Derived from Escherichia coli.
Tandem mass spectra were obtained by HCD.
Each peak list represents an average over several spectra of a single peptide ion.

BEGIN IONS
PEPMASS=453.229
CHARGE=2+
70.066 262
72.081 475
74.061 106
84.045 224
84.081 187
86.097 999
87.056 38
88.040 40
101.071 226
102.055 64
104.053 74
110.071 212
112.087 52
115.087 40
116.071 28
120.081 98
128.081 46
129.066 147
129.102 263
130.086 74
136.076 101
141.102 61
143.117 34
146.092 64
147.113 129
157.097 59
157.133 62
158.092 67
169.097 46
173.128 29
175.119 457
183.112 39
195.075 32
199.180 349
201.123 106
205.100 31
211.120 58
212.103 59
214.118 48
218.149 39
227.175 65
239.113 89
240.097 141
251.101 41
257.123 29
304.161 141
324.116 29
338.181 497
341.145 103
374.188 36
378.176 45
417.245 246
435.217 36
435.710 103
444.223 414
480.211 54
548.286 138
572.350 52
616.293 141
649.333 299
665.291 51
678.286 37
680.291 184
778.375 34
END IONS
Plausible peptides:
1) QQTMLER (confident)
Calculated mass: 904.4437 Da | Cleavages seen: 5 of 6 | Source protein: Exodeoxyribonuclease 7 large subunit (xseA, P04994) | Position in protein: 315-321 | Organism: Escherichia coli
Matched peaks: y1 at 175.119 | y2 at 304.161 | y3 at 417.245 | y4 at 548.286 | y5 at 649.333 | b2 at 257.123 | y1-NH3 at 158.092 | b2-H2O at 239.113 | b2-NH3 at 240.097 | b3-NH3 at 341.145 | a1 at 101.071 | parent-H2O^2 at 444.223 | immonium T at 74.061 | immonium E-H2O at 84.045 | immonium L/I at 86.097 | immonium E at 102.055 | immonium M at 104.053 | immonium R-NH3 at 112.087